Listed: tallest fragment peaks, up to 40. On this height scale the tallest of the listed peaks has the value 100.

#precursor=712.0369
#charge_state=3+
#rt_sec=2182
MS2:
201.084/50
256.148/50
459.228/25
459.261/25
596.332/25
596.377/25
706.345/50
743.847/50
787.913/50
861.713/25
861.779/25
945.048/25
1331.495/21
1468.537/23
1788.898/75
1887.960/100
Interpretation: VFVDVEGLDWDKAWSIVR
ID confidence: 0.60
Fragment assignments: 1887.960 (y(16)), 1788.898 (y(15)), 787.913 (y(13)^2+)

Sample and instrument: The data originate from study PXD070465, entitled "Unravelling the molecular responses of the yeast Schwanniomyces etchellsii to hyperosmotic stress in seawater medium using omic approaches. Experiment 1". Conditions of this sample: organism: Schwanniomyces etchellsii; strain: CECT 11406; material: yeast cells. Digestion enzyme: trypsin. Spectrometer: TripleTOF 6600+.